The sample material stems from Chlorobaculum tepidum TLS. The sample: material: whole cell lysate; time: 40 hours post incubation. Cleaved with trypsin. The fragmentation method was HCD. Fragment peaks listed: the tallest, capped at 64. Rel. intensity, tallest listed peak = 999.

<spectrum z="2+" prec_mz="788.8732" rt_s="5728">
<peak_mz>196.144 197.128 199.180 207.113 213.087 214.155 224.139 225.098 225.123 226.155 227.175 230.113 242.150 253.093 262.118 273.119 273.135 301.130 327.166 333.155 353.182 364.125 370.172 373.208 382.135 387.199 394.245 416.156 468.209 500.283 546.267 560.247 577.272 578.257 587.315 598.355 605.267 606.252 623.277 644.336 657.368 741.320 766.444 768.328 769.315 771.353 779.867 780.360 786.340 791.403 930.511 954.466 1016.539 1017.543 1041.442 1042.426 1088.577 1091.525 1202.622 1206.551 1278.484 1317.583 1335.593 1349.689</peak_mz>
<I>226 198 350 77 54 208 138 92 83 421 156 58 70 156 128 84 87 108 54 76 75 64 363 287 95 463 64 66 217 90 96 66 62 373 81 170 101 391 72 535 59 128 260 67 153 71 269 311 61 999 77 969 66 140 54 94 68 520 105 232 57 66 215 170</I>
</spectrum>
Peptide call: QLEDHYFGSIPDR - very high, 99%
Modifications: none; Molecular formula: C70H101N19O23; Theoretical neutral mass: 1575.7318 Da; Share of listed intensity explained: 65%; Bond coverage: 9 of 12; Organism: Chlorobaculum tepidum; Observed mass: 1575.732 Da; Cleavage: one end was not made by the enzyme; Stretches of unproven order: Q1-L2, P11-R13
Peak identities: internal PD 213.087, a2 214.155, b2-H2O 224.139, internal DH-CO 225.098, b2-NH3 225.123, b2 242.150, internal DH 253.093, y2-NH3 273.119, internal HY-CO 273.135, internal HY 301.130, b3-H2O 353.182, internal EDH-H2O 364.125, y3-NH3 370.172, internal EDH 382.135, y3 387.199, internal DHY 416.156, b4-H2O 468.209, y4 500.283, y9(2+) 546.267, y5 587.315, b5-H2O 605.267, b5-NH3 606.252, b5 623.277, y6 644.336, b6-H2O 768.328, b6-NH3 769.315, p-H2O(2+) 779.867, p-NH3(2+) 780.360, b6 786.340, y7 791.403, y8 954.466, y9 1091.525, y10 1206.551, y11-H2O 1317.583, y11 1335.593